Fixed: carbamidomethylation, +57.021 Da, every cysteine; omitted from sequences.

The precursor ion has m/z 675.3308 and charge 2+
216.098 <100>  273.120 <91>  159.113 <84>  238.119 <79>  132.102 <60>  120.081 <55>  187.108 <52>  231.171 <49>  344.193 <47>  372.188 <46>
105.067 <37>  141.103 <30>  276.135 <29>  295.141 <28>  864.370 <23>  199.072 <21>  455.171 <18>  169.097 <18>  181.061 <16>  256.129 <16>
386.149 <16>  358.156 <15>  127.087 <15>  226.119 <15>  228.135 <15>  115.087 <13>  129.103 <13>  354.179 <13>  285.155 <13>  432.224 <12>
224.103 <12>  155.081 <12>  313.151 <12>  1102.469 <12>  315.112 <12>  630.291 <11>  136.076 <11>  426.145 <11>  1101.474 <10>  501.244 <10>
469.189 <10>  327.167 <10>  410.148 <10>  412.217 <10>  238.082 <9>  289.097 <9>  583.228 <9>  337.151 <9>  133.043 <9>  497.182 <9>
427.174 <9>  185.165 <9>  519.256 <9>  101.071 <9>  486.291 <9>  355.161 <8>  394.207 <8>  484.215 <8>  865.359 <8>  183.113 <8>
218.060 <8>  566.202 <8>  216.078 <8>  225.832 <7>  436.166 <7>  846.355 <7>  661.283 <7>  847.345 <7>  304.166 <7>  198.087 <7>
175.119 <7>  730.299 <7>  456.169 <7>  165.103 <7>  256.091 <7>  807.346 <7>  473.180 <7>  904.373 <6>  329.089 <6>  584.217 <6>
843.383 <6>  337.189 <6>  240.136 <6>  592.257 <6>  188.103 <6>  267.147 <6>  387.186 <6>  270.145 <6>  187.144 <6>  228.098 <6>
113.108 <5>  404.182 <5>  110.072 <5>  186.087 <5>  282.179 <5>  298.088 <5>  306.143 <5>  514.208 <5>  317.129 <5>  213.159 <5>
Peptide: SQGVFQCGPASVI - 99%
Elemental formula: C58H92N16O19S
Error: +1.9 ppm
Intensity explained: 53%
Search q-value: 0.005
Precursor neutral mass: 1348.647 Da
Peptide ends: one end was not made by the enzyme
Stretches of unproven order: S1-Q2, Q6-C7, P9-S11
Fragment annotation:
immonium Q 101.071
immonium F 120.081
y1 132.102
immonium C(cam) 133.043
a2 188.103
b2-H2O 198.087
b2-NH3 199.072
y2-H2O 213.159
b2 216.098
internal GPA 226.119
y2 231.171
internal PAS-H2O 238.119
b3-NH3 256.091
internal PAS 256.129
b3 273.120
internal QGV 285.155
internal GVF 304.166
internal GPAS 313.151
internal CGP 315.112
a4 344.193
b4-H2O 354.179
b4-NH3 355.161
b4 372.188
internal CGPA 386.149
internal QGVF 432.224
internal FQC 436.166
y5 486.291
b5-H2O 501.244
b5 519.256
b6-NH3 630.291
b7 807.346
b8-H2O 846.355
b8-NH3 847.345
b8 864.370
b8 iso1 865.359
b11-H2O 1101.474
b11-NH3 1102.469

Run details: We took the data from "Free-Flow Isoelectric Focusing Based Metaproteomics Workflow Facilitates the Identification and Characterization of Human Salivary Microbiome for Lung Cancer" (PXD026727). Peptides were produced with trypsin as the protease. Acquisition: HCD on Q Exactive Plus.